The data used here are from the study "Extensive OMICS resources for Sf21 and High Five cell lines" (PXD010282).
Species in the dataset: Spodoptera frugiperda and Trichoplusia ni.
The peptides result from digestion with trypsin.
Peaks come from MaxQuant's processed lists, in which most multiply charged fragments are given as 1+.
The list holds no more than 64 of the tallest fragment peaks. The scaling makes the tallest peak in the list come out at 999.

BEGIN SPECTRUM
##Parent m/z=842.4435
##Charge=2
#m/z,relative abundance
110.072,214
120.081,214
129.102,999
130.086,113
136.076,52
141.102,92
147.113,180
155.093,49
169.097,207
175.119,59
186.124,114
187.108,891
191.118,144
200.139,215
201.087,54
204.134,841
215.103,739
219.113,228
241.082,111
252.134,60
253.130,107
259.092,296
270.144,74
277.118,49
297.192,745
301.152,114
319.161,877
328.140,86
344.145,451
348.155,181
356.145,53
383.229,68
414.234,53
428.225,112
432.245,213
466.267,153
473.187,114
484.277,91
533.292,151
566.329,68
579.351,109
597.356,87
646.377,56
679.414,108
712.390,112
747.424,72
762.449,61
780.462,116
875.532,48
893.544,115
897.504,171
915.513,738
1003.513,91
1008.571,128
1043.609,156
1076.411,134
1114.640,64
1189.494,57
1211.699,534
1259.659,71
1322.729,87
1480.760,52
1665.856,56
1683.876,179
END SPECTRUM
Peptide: DVEEPAKPATLTIN[Deamidated]GK (prob. 99%)
Modifications: deamidation on N14 | Elemental formula: C73H122N18O27 | Error: -0.1 ppm | Stretches of unproven order: D1-V2, P8-A9
Identified fragments: {"147.113": "y1+ +K", "204.134": "y2+ +G", "319.161": "y3+ +N[Deamidated]", "432.245": "y4+ +I", "533.292": "y5+ +T", "646.377": "y6+ +L", "747.424": "y7+ +T", "915.513": "y9+ +PA", "1043.609": "y10+ +K", "1114.640": "y11+ +A", "1211.699": "y12+ +P", "215.103": "b2+ +DV", "344.145": "b3+ +E", "473.187": "b4+ +E", "1480.760": "b14+", "129.102": "y1-H2O+", "130.086": "y1-NH3+", "186.124": "y2-H2O+", "301.152": "y3-H2O+", "414.234": "y4-H2O+", "897.504": "y9-H2O+", "1322.729": "y13-H2O+", "187.108": "a2+", "1683.876": "p+", "141.102": "internal PA-CO", "169.097": "internal PA", "200.139": "internal AK", "241.082": "internal EE-H2O", "252.134": "internal PAT-H2O", "259.092": "internal EE", "270.144": "internal PAT", "297.192": "internal PAK", "356.145": "internal EEP", "383.229": "internal PATL", "484.277": "internal PATLT", "566.329": "internal PAKPAT"}